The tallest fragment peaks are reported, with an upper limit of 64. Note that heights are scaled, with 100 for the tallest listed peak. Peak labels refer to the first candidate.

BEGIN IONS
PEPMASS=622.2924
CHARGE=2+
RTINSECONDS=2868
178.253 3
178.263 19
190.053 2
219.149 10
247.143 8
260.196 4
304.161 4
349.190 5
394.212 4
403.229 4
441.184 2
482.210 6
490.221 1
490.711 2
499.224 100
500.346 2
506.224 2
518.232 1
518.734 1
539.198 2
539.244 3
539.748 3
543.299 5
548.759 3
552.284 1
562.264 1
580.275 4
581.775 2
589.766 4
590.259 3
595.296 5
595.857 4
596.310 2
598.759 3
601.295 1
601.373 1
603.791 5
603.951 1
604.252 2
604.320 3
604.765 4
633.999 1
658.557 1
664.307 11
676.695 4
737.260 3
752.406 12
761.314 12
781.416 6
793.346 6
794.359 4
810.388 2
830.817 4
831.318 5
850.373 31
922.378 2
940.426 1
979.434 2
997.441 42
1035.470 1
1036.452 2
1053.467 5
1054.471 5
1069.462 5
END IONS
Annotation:
304.161: y2 +ER
403.229: y3 +V
664.307: y5 +NM[Oxidation]
793.346: y6 +E
850.373: y7 +G
997.441: y8 +F
499.224: y8++
548.759: y9++ +V
247.143: b2 +FV
394.212: b3 +F
580.275: b5 +GE
940.426: b8 +NM[Oxidation]V
1069.462: b9 +E
979.434: y8-H2O
490.221: y8-H2O++
490.711: y8-NH3++
539.748: y9-H2O++
562.264: b5-H2O
219.149: a2
552.284: a5
Match: FVFGENM[Oxidation]VER, probability 99%
Modified residues: oxidation on M7 | Elemental formula: C55H82N14O17S | Matched intensity: 60% | Backbone bonds with an ion: 8 of 9 | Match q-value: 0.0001 | Source protein: Ran-binding protein 3-like (RANBP3L, Q86VV4) | Position in protein: 212-221 | Taxon: Homo sapiens | Measured neutral mass: 1242.570 Da

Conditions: The sample was sourced from Homo sapiens. The peptides went into the measurement without being digested by a protease. Acquired on Orbitrap Fusion Lumos with CID.